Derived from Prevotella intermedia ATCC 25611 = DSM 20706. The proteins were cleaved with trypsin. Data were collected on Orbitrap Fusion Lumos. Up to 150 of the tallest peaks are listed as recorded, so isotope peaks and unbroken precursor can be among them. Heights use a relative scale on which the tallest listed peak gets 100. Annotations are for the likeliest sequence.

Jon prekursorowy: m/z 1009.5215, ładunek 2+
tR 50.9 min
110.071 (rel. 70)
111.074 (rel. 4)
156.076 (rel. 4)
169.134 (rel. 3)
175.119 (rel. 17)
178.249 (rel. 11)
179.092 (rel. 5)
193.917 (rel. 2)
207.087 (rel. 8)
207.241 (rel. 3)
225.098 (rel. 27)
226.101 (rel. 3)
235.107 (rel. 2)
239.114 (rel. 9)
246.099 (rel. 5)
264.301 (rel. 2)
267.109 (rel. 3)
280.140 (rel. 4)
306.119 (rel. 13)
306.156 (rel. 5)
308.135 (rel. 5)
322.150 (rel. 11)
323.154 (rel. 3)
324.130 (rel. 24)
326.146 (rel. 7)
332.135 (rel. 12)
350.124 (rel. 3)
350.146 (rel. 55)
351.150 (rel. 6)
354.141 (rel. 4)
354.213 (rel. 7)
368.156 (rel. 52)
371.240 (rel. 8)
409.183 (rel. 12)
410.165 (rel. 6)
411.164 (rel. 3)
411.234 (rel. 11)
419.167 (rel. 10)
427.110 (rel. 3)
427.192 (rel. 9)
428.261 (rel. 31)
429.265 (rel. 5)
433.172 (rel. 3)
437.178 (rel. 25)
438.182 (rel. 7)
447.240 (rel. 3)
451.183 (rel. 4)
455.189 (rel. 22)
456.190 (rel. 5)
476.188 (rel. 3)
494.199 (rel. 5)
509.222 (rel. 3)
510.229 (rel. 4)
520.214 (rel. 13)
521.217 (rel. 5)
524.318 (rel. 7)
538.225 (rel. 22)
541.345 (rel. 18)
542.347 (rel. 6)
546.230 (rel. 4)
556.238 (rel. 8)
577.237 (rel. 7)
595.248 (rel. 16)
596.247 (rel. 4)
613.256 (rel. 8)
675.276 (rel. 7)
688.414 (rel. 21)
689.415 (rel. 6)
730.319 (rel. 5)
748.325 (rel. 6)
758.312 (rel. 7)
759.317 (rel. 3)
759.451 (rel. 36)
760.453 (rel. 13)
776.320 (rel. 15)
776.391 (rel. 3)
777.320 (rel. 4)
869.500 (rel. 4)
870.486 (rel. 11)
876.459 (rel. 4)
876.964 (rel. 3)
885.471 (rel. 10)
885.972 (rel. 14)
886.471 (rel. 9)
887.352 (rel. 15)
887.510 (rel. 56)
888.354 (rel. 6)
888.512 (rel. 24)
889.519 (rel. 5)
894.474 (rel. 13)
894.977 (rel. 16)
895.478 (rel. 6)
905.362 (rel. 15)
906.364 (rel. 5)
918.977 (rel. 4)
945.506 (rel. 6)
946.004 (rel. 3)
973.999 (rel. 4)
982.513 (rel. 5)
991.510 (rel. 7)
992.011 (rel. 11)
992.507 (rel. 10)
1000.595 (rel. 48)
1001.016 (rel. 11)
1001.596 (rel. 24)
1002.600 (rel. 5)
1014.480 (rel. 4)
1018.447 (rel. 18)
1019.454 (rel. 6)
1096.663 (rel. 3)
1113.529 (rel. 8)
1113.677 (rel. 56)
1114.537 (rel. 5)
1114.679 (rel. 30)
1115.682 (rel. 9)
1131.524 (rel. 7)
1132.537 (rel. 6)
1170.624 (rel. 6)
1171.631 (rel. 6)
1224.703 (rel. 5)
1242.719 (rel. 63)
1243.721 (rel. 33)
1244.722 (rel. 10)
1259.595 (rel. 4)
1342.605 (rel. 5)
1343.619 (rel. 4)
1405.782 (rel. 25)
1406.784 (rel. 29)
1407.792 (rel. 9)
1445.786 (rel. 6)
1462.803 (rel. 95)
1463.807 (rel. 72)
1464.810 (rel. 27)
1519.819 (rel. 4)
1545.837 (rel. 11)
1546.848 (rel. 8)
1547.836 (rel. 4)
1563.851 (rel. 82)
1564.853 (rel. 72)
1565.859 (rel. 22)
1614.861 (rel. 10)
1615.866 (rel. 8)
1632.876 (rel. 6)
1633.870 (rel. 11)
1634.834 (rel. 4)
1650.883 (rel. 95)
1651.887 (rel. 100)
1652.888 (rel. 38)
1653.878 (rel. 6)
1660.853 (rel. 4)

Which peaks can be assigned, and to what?
  175.119 y(1) +R
  371.240 y(3) +PV
  428.261 y(4) +G
  541.345 y(5) +L
  688.414 y(6) +F
  759.451 y(7) +A
  887.510 y(8) +Q
  1000.595 y(9) +I
  1113.677 y(10) +L
  1242.719 y(11) +E
  1405.782 y(12) +Y
  1462.803 y(13) +G
  1563.851 y(14) +T
  1650.883 y(15) +S
  894.474 y(16)++ +H
  368.156 b(3) +ETH
  455.189 b(4) +S
  556.238 b(5) +T
  613.256 b(6) +G
  776.320 b(7) +Y
  905.362 b(8) +E
  1018.447 b(9) +L
  1131.524 b(10) +I
  1259.595 b(11) +Q
  354.213 y(3)-NH3
  411.234 y(4)-NH3
  524.318 y(5)-NH3
  870.486 y(8)-NH3
  1224.703 y(11)-H2O
  1445.786 y(13)-NH3
  1545.837 y(14)-H2O
  1632.876 y(15)-H2O
  1633.870 y(15)-NH3
  885.471 y(16)-H2O++
  350.146 b(3)-H2O
  437.178 b(4)-H2O
  538.225 b(5)-H2O
  595.248 b(6)-H2O
  758.312 b(7)-H2O
  887.352 b(8)-H2O
  1113.529 b(10)-H2O
  427.192 a(4)
  748.325 a(7)
  1001.016 p-NH3++
  207.087 int(HS-H2O)
  225.098 int(HS)
  239.114 int(TH)
  308.135 int(THS-H2O)
  326.146 int(THS)
  451.183 int(TGYE)
  110.071 imm. H
  111.074 imm. H isotope
  226.101 int(HS) isotope
  351.150 b(3)-H2O isotope
  429.265 y(4) isotope
  438.182 b(4)-H2O isotope
  456.190 b(4) isotope
  542.347 y(5) isotope
  596.247 b(6)-H2O isotope
  689.415 y(6) isotope
  759.317 b(7)-H2O isotope
  760.453 y(7) isotope
  777.320 b(7) isotope
  885.972 y(16)-H2O++ isotope
  886.471 y(16)-H2O++ 2nd isotope
  888.354 b(8)-H2O isotope
  888.512 y(8) isotope
  889.519 y(8) 2nd isotope
  894.977 y(16)++ isotope
  895.478 y(16)++ 2nd isotope
  906.364 b(8) isotope
  1001.596 y(9) isotope
  1002.600 y(9) 2nd isotope
  1019.454 b(9) isotope
  1114.537 b(10)-H2O isotope
  1114.679 y(10) isotope
  1115.682 y(10) 2nd isotope
  1132.537 b(10) isotope
  1243.721 y(11) isotope
  1244.722 y(11) 2nd isotope
  1406.784 y(12) isotope
  1407.792 y(12) 2nd isotope
  1463.807 y(13) isotope
  1464.810 y(13) 2nd isotope
  1546.848 y(14)-H2O isotope
  1564.853 y(14) isotope
  1565.859 y(14) 2nd isotope
  1651.887 y(15) isotope
  1652.888 y(15) 2nd isotope
  1653.878 y(15) 3rd isotope

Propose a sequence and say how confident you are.
#1 ETHSTGYELIQAFLGPVR | very strong, 99%

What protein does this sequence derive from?
DUF4294 domain-containing protein (CTM58_07825, A0A2M8TVL4), residues 154 to 171 (shared; other genes: 12).